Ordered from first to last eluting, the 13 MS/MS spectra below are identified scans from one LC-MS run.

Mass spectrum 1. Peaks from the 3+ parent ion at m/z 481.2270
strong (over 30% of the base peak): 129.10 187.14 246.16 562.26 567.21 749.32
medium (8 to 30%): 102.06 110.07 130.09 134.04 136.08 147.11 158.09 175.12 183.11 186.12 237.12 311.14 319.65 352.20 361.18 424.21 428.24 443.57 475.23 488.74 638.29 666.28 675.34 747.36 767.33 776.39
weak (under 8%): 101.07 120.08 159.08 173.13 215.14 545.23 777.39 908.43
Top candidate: GEHGDAVTISNDAR (secure)
Cleavages seen: 8 of 13
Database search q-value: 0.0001
Measured neutral mass: 1440.659 Da
Fragment annotation:
562.26  y5
246.16  y2
187.14  internal TI-CO
567.21  b6
749.32  b8-H2O
675.34  y6
175.12  y1
666.28  b7
776.39  y7
475.23  y4
110.07  immonium H
767.33  b8
102.06  immonium E
158.09  y1-NH3
638.29  a7
361.18  y3
545.23  y5-NH3
215.14  internal TI
159.08  a2

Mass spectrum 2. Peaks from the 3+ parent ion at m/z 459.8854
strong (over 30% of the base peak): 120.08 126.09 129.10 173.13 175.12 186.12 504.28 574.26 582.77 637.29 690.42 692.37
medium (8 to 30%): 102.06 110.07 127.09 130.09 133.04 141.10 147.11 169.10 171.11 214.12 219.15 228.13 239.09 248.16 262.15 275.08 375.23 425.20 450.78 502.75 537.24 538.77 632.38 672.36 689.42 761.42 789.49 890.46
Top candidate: NVC(cam)NEEKELSR (secure)
Cleavages seen: 8 of 10
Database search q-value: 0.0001
Measured neutral mass: 1376.634 Da
Fragment annotation:
186.12  a2
582.77  y9(2+)
175.12  y1
504.28  y4
574.26  y9-NH3(2+)
262.15  y2
375.23  y3
502.75  y8(2+)
102.06  immonium E
761.42  y6
133.04  immonium C(cam)
214.12  b2
890.46  y7

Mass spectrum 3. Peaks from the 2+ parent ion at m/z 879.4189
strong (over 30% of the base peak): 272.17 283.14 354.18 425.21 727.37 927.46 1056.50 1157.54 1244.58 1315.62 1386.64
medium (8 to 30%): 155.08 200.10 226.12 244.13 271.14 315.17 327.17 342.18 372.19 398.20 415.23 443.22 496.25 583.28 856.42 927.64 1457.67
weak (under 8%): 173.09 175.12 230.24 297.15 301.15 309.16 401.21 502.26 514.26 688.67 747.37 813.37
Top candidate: GAATAAASTEAEPQTEPR (secure)
Cleavages seen: 14 of 17
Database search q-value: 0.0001
Measured neutral mass: 1756.823 Da
Fragment annotation:
727.37  y6
1244.58  y11
1315.62  y12
272.17  y2
1386.64  y13
927.46  y8
425.21  b6-H2O
1157.54  y10
354.18  b5-H2O
1056.50  y9
283.14  b4-H2O
496.25  b7-H2O
856.42  y7
372.19  b5
443.22  b6
315.17  internal AATA
226.12  internal PQ
200.10  b3
244.13  internal AAT
155.08  internal AT-H2O
415.23  a6
1457.67  y14
583.28  b8-H2O
327.17  internal PQT
173.09  internal AT
301.15  b4
514.26  b7
309.16  internal PQT-H2O
813.37  b10-H2O
401.21  y3
502.26  y4
175.12  y1

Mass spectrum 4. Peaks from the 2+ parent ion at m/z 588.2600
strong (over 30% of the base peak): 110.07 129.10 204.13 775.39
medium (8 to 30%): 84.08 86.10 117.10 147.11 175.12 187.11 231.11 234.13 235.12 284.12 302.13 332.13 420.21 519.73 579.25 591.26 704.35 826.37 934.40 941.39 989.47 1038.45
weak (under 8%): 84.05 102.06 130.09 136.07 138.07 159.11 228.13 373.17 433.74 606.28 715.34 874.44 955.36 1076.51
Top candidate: HPDGYWTDGK (secure)
Cleavages seen: 7 of 9
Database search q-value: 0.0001
Measured neutral mass: 1174.505 Da
Fragment annotation:
110.07  immonium H
204.13  y2
129.10  y1-H2O
235.12  b2
579.25  prec-H2O(2+)
84.08  immonium K-NH3
302.13  y3-NH3
1038.45  y9
332.13  b3-H2O
519.73  y9(2+)
187.11  y2-NH3
147.11  y1
420.21  y4
941.39  y8
826.37  y7
136.07  immonium Y
606.28  y5
130.09  y1-NH3

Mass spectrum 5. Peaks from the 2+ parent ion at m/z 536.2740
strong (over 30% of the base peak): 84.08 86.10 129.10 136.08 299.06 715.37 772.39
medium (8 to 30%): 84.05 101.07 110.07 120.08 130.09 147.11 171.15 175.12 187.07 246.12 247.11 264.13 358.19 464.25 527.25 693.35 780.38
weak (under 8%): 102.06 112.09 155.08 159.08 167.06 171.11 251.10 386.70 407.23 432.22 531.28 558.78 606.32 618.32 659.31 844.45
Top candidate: ADLGPSVEQR (secure)
Cleavages seen: 7 of 9
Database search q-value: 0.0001
Measured neutral mass: 1070.533 Da
Fragment annotation:
86.10  immonium L/I
772.39  y7
715.37  y6
175.12  y1
101.07  immonium Q
84.05  immonium E-H2O
358.19  y6(2+)
187.07  b2
102.06  immonium E
618.32  y5
386.70  y7(2+)
159.08  a2
112.09  immonium R-NH3
432.22  y3
531.28  y4

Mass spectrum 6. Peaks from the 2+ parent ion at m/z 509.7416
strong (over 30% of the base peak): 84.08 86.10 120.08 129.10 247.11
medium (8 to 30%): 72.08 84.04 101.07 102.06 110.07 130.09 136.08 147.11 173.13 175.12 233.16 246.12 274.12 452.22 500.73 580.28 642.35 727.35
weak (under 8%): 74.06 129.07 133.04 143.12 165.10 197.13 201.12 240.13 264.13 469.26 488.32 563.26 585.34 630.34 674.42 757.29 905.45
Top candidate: QYFQNYR (secure)
Cleavages seen: 4 of 6
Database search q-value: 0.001
Measured neutral mass: 1017.469 Da
Fragment annotation:
120.08  immonium F
84.04  immonium Q-NH3
136.08  immonium Y
175.12  y1
727.35  y5
500.73  prec-H2O(2+)
452.22  y3
580.28  y4
101.07  a1
274.12  b2-H2O
264.13  a2
563.26  y4-NH3

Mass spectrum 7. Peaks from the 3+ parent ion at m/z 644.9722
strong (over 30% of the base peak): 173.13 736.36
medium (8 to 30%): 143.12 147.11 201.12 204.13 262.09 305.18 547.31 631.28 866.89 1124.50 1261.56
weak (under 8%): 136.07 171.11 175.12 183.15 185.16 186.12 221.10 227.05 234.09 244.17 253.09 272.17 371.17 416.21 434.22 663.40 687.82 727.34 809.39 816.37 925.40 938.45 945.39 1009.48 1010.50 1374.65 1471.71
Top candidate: TVTC(cam)PLHDAEFDLETGK (secure)
Cleavages seen: 14 of 16
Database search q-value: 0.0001
Measured neutral mass: 1931.895 Da
Fragment annotation:
173.13  a2
736.36  y13(2+)
201.12  b2
631.28  y11(2+)
305.18  y3
1124.50  b10
262.09  internal TC(cam)
866.89  y15(2+)
204.13  y2
147.11  y1
547.31  y5
1261.56  y11
816.37  y14(2+)
1471.71  y13
1009.48  y9
687.82  y12(2+)
434.22  y4
1374.65  y12
371.17  internal C(cam)PL
809.39  b7
253.09  internal HD
727.34  y13-H2O(2+)
186.12  y2-H2O
938.45  y8
416.21  y4-H2O
234.09  internal TC(cam)-CO

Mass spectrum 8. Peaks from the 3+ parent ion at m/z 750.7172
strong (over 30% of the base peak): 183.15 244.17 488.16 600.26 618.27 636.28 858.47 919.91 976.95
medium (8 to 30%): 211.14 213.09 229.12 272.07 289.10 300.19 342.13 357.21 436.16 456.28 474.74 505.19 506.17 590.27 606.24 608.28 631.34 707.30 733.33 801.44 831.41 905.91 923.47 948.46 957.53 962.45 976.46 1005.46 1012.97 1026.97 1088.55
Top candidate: VEKVPESTYEMVGGLEQQVK (probable)
Cleavages seen: 7 of 19
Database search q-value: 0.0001
Measured neutral mass: 2249.130 Da
Fragment annotation:
858.47  y8
801.44  y7
957.53  y9
631.34  y5
229.12  b2
456.28  b4
357.21  b3

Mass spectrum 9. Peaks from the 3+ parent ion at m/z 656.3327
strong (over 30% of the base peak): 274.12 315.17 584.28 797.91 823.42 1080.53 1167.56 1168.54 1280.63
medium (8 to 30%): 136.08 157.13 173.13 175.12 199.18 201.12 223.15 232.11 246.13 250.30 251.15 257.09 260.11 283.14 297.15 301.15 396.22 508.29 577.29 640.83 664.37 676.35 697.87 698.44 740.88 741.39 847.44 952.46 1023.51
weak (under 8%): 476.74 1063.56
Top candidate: LC(cam)VNSLISGAEFVNC(cam)RK (secure)
Cleavages seen: 11 of 16
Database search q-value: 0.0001
Measured neutral mass: 1965.976 Da
Fragment annotation:
1167.56  y10
274.12  b2
1280.63  y11
797.91  y14(2+)
315.17  internal NSL
584.28  y10(2+)
1080.53  y9
823.42  y6
301.15  internal VNS
577.29  y4
232.11  internal C(cam)V-CO
952.46  y7
676.35  y5
640.83  y11(2+)
283.14  internal VNS-H2O
847.44  y15(2+)
201.12  internal SL
1023.51  y8
246.13  a2
740.88  y13(2+)
297.15  internal NSL-H2O
173.13  internal SL-CO
260.11  internal C(cam)V
476.74  y7(2+)

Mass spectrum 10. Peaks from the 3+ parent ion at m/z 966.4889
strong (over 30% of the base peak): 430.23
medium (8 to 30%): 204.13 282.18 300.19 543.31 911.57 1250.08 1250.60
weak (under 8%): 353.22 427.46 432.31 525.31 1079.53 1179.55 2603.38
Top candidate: VSLVAATLRPETMYGQTNC(cam)YVLPEGK (probable)
Cleavages seen: 6 of 25
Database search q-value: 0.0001
Measured neutral mass: 2896.445 Da
Fragment annotation:
430.23  y4
543.31  y5
204.13  y2
282.18  b3-H2O
300.19  b3
911.57  b9
1079.53  y9

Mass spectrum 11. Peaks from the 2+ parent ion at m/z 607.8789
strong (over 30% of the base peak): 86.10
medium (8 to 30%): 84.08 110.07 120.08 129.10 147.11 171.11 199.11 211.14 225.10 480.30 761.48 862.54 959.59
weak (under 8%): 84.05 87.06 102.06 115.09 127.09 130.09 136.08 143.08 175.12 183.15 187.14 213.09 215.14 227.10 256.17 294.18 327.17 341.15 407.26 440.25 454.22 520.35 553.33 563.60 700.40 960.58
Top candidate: AALPTGALLFIK (secure)
Cleavages seen: 7 of 11
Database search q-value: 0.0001
Measured neutral mass: 1213.743 Da
Fragment annotation:
86.10  immonium L/I
480.30  y9(2+)
959.59  y9
862.54  y8
761.48  y7
120.08  immonium F
147.11  y1
129.10  y1-H2O
84.08  immonium K-NH3
199.11  internal PT
211.14  internal LP
171.11  internal PT-CO
143.08  b2
183.15  internal LP-CO
115.09  a2
440.25  internal PTGAL
553.33  internal PTGALL
130.09  y1-NH3
407.26  y3
256.17  b3
327.17  internal PTGA
520.35  y4

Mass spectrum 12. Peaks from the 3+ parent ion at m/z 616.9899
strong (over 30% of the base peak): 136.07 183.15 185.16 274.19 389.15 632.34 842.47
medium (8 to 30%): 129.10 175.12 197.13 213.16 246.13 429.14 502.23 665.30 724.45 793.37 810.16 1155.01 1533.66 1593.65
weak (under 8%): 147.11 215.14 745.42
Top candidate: C(cam)LDLYQLTPISGVDVR (secure)
Cleavages seen: 9 of 15
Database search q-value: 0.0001
Measured neutral mass: 1847.948 Da
Fragment annotation:
842.47  y8
274.19  y2
632.34  y6
136.07  immonium Y
389.15  b3
246.13  a2
175.12  y1
197.13  internal LT-H2O
502.23  b4
793.37  b6
665.30  b5
215.14  internal LT
745.42  y7

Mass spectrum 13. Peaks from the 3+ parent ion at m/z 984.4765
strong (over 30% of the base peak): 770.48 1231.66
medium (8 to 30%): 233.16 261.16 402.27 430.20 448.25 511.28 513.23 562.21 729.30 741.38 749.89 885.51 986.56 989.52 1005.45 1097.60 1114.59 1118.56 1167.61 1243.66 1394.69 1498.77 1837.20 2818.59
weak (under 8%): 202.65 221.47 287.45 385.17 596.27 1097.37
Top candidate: GMMNLFDTISQGGTPSAEQTDPGTIAAIK (probable)
Cleavages seen: 7 of 28
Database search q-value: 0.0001
Measured neutral mass: 2950.408 Da
Fragment annotation:
770.48  y8
986.56  y10
1498.77  y15
749.89  y15(2+)
885.51  y9
402.27  y4
261.16  internal LF
1243.66  y12
1097.60  y11-NH3
233.16  internal LF-CO
513.23  internal PSAEQ
741.38  y15-NH3(2+)
1114.59  y11
511.28  internal PGTIAA
430.20  internal AEQT
1005.45  b9-H2O
385.17  internal PSAE

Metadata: Source organism: Toxoplasma gondii GT1. Enzyme: trypsin. Instrument for these spectra: Q Exactive Plus.